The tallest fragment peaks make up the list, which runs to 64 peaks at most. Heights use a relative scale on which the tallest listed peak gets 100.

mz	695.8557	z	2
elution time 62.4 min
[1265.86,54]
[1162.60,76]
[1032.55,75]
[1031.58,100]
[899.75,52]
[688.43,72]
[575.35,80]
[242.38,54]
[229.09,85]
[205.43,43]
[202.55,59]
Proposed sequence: NNMDDIISSILR (90%)
PTMs: none | Elemental formula: C57H99N17O21S | Precursor mass error: +3.3 ppm | Intensity explained: 42% | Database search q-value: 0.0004 | Measured neutral mass: 1389.697 Da | Order taken from the database: M3-I6, S8-R12
Fragment ions:
* 229.09 = b2
* 575.35 = y5
* 688.43 = y6
* 1162.60 = y10

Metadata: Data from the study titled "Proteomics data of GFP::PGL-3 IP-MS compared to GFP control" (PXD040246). The sample derives from Caenorhabditis elegans. Sample details: material: embryos; treatment: heat stress (26 °C); extract: GFP-Trap immunoprecipitation. Digestion protease: trypsin. Precursors were fragmented using HCD; instrument: Orbitrap Exploris 480.